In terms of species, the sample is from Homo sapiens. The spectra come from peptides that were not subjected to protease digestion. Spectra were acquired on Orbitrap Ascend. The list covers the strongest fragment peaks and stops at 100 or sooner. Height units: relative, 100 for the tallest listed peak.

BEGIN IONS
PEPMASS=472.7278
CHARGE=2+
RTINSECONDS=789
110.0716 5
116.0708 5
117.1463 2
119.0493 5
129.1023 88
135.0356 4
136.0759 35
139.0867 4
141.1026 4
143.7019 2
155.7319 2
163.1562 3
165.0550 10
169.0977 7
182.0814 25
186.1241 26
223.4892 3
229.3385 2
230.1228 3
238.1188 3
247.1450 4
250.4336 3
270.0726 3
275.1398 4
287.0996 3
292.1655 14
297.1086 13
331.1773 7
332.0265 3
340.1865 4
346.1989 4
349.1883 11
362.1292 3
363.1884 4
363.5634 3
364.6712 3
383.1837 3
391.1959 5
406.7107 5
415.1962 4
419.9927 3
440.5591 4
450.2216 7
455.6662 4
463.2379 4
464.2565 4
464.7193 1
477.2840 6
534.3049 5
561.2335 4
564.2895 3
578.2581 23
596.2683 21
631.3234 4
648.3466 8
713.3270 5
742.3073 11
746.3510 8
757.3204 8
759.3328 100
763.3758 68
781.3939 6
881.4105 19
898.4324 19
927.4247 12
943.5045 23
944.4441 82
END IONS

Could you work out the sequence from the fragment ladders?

The precursor sits at m/z 472.7278 with charge 2+, so the neutral mass is 943.441 Da.

y ladder, starting at 19.018 for water plus a proton, read from the C-terminus:
y1 182.0814: +163.0636 = Y
y2 297.1086: +115.0272 = D
y ion 596.2683: +299.1597 = a gap, perhaps L/I + W
y ion 759.3328: +163.0645 = Y
Spacing between the final y ion and MH+: 185.12 = a gap, perhaps G + K

b series, reading in from the N-terminus, initial value a proton (1.007):
b2 186.1241: +185.1168 = a gap, perhaps G + K
b3 349.1883: +163.0642 = Y
b4 477.2840: +128.0957 = K
b5 534.3049: +57.0209 = G
b6 648.3466: +114.0417 = N
b7 763.3758: +115.0292 = D
Mass difference, last b ion to MH+ minus H2O: 163.06 = Y

These singly charged ions give only part of the sequence: {185.1168}YKGNDY.

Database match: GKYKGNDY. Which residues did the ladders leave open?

Gap 185.1168 -> GK (185.116)
Peptide mass: 943.440 Da (calculated).

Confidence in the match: 0.99
Marked peaks:
* 136.0759 = imm. Y
* 169.0977 = b2-NH3+
* 182.0814 = y1+
* 186.1241 = b2+
* 287.0996 = internal-GND
* 292.1655 = internal-KY
* 297.1086 = y2+
* 331.1773 = b3-H2O+
* 349.1883 = b3+
* 415.1962 = internal-KGND
* 477.2840 = b4+
* 534.3049 = b5+
* 578.2581 = y5-H2O+
* 596.2683 = y5+
* 631.3234 = b6-NH3+
* 648.3466 = b6+
* 742.3073 = y6-NH3+
* 746.3510 = b7-NH3+
* 759.3328 = y6+
* 763.3758 = b7+
* 944.4441 = p+